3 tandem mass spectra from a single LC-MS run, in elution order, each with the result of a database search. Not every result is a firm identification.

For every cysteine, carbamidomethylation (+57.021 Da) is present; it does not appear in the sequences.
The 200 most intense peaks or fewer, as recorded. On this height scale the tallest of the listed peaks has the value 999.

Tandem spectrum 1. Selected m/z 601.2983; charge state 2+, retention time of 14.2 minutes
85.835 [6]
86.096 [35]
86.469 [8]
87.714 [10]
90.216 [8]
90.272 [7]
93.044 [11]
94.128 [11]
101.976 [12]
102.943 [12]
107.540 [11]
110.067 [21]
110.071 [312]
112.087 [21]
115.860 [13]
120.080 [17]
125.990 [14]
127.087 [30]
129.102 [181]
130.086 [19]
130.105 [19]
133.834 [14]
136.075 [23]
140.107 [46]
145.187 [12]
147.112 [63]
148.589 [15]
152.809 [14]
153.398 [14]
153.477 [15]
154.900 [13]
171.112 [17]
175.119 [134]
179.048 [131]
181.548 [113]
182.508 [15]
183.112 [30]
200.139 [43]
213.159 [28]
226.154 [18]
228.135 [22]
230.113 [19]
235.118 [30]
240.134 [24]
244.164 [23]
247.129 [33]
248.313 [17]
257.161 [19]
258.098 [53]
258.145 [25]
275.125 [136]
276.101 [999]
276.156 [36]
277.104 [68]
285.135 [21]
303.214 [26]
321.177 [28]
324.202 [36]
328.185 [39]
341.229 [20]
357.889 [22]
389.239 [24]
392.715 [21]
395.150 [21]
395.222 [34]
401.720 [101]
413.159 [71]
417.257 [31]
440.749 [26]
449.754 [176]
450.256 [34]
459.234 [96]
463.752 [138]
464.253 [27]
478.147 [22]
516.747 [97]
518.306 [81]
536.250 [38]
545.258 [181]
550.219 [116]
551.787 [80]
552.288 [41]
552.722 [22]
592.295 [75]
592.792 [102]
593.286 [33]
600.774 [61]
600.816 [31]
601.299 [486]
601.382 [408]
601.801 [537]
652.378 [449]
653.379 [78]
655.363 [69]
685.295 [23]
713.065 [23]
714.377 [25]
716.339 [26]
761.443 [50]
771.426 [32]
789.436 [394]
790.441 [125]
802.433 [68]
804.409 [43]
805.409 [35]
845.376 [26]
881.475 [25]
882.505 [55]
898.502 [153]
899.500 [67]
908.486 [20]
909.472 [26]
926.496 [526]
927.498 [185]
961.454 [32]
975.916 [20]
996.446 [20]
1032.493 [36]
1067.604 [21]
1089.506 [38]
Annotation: 179.048 y1, 276.101 y2, 413.159 y3, 550.219 y4, 341.229 b2, 652.378 b5, 789.436 b6, 395.222 b6²⁺, 926.496 b7, 463.752 b7²⁺, 395.150 y3-H2O, 324.202 b2-NH3, 771.426 b6-H2O, 908.486 b7-H2O, 909.472 b7-NH3, 761.443 a6, 898.502 a7, 592.295 precursor-H2O²⁺, 601.299 precursor²⁺, 235.118 internal HP, 247.129 internal HH-CO, 275.125 internal HH, 110.071 imm(H), 112.087 imm(R-NH3), 277.104 y2 isotope, 464.253 b7²⁺ isotope, 592.792 precursor-H2O²⁺ isotope, 601.801 precursor²⁺ isotope, 653.379 b5 isotope, 790.441 b6 isotope, 899.500 a7 isotope, 927.498 b7 isotope
Proposed peptide: K(+56.03)RVPDHHPC
Match confidence: leaning, 80%
Precursor neutral mass: 1200.582 Da

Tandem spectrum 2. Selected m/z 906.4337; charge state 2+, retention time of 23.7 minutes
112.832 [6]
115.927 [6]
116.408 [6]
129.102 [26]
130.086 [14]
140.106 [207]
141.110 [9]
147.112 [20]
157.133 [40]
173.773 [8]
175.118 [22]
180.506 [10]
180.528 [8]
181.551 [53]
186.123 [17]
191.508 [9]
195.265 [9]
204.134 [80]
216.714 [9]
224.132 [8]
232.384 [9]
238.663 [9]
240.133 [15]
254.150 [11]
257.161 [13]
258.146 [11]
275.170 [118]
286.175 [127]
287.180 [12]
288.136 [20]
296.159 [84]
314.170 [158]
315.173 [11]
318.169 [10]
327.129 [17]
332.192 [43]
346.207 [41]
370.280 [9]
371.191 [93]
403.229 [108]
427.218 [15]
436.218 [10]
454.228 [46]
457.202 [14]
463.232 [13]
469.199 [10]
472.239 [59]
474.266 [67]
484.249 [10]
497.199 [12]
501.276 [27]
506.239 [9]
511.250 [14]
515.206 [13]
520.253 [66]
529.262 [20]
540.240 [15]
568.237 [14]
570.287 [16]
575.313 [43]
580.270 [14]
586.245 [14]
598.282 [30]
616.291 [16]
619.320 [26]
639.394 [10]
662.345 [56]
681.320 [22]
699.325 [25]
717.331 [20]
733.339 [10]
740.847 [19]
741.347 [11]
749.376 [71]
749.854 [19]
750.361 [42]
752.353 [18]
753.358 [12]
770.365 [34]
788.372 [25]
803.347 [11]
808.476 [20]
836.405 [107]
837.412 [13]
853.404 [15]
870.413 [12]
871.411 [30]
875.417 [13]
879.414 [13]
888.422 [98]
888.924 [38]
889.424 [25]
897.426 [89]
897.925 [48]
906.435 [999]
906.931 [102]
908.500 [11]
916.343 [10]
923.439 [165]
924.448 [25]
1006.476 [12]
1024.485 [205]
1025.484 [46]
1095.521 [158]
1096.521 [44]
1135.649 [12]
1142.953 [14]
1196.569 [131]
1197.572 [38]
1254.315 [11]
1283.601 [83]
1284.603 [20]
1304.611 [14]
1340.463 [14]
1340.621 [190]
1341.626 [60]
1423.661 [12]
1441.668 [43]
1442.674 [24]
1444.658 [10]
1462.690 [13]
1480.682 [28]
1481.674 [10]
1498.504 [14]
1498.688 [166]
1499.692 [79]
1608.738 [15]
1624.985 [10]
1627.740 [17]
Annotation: 147.112 y1, 204.134 y2, 275.170 y3, 346.207 y4, 403.229 y5, 474.266 y6, 575.313 y7, 662.345 y8, 749.376 y9, 836.405 y10, 923.439 y11, 1024.485 y12, 1095.521 y13, 1196.569 y14, 1283.601 y15, 1340.621 y16, 1441.668 y17, 1498.688 y18, 749.854 y18²⁺, 1627.740 y19, 314.170 b2, 371.191 b3, 472.239 b4, 529.262 b5, 616.291 b6, 788.372 b8, 1608.738 b18, 129.102 y1-H2O, 130.086 y1-NH3, 186.123 y2-H2O, 257.161 y3-H2O, 258.146 y3-NH3, 1006.476 y12-H2O, 1423.661 y17-H2O, 1480.682 y18-H2O, 740.847 y18-H2O²⁺, 296.159 b2-H2O, 454.228 b4-H2O, 511.250 b5-H2O, 598.282 b6-H2O, 699.325 b7-H2O, 770.365 b8-H2O, 871.411 b9-H2O, 157.133 a1, 286.175 a2, 897.426 precursor-H2O²⁺, 906.435 precursor²⁺, 287.180 a2 isotope, 315.173 b2 isotope, 741.347 y18-H2O²⁺ isotope, 837.412 y10 isotope, 897.925 precursor-H2O²⁺ isotope, 906.931 precursor²⁺ isotope, 924.448 y11 isotope, 1025.484 y12 isotope, 1096.521 y13 isotope, 1197.572 y14 isotope, 1284.603 y15 isotope, 1341.626 y16 isotope, 1442.674 y17 isotope, 1481.674 y18-H2O isotope, 1499.692 y18 isotope
Proposed peptide: (+56.03)-KEGTGSTATSSSSTAGAAGK
Match confidence: fairly confident, 85%
Competing matches: K(+56.03)EGTGSTATSSSSTAGAAGK (doubtful, 5%)
Protein match: Eukaryotic translation initiation factor 3 subunit H (EIF3H, O15372)
Precursor neutral mass: 1810.853 Da
Order not shown by the fragments: none

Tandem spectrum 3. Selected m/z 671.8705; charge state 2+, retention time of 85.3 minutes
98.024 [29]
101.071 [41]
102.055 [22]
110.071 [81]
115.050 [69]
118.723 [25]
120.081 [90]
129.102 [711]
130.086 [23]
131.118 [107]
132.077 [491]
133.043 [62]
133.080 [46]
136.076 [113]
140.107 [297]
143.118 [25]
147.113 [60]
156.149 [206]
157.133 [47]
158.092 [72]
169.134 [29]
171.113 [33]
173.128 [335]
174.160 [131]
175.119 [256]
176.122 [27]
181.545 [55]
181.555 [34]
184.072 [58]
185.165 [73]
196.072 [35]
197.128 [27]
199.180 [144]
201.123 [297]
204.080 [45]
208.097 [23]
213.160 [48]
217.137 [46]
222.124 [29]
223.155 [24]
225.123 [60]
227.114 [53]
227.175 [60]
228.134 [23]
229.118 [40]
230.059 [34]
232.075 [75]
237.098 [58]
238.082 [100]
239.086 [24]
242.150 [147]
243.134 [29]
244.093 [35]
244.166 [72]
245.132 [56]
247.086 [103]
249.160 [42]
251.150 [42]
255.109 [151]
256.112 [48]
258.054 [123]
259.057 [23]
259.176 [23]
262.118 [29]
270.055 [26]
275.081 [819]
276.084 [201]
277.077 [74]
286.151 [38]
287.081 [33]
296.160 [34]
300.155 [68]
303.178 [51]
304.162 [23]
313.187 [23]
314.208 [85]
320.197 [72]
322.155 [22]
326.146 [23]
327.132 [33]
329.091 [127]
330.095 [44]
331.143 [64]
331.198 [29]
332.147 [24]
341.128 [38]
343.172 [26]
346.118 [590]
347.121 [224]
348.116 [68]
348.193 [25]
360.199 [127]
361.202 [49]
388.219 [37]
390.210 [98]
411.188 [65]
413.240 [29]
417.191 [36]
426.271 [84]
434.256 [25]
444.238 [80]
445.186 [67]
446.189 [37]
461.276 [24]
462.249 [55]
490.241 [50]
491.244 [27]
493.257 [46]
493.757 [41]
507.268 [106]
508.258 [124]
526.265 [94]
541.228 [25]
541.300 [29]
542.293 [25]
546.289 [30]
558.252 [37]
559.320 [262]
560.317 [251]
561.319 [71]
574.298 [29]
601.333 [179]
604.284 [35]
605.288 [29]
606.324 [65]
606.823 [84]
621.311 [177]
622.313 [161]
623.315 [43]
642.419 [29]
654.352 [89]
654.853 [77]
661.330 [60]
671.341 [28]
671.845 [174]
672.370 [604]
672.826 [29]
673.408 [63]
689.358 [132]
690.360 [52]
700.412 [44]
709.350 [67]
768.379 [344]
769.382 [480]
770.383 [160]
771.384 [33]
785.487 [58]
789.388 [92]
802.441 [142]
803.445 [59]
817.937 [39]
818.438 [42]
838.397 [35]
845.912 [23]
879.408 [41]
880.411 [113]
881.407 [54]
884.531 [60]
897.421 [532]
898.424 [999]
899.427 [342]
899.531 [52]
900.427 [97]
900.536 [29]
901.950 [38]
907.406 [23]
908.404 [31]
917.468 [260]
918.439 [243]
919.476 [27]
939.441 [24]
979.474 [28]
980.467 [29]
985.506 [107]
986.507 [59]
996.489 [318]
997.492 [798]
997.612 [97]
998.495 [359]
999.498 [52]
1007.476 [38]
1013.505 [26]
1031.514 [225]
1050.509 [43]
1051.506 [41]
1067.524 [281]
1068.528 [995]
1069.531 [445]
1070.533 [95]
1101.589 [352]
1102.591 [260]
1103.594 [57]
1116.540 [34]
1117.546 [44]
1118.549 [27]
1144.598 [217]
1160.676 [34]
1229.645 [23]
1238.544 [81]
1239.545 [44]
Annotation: 175.119 y1, 303.178 y2, 390.210 y3, 689.358 y6, 802.441 y7, 917.468 y8, 1101.589 y9, 1229.645 y10, 242.150 b2, 426.271 b3, 541.300 b4, 158.092 y1-NH3, 286.151 y2-NH3, 542.293 y9-H2O²⁺, 606.324 y10-H2O²⁺, 225.123 b2-NH3, 101.071 imm(Q), 102.055 imm(E), 176.122 y1 isotope, 606.823 y10-H2O²⁺ isotope, 690.360 y6 isotope, 803.445 y7 isotope, 1102.591 y9 isotope, 1103.594 y9 2nd isotope
Proposed peptide: LQK(+56.03)DLEGLSQR
Match confidence: tentative, 40%
Precursor neutral mass: 1341.726 Da

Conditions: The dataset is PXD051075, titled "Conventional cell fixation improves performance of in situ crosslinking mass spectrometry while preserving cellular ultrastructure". Organisms in this study: Escherichia coli and Homo sapiens. Conditions of this sample: strain: A549; material: cells; treatment: 4% formaldehyde fixation; dose: 1 mM labeling reagent; time: 30 min labeling; medium: Ham's F-12K with 10% FBS. Proteins were subjected to digestion with trypsin. Instrument and fragmentation method: Orbitrap Eclipse, HCD.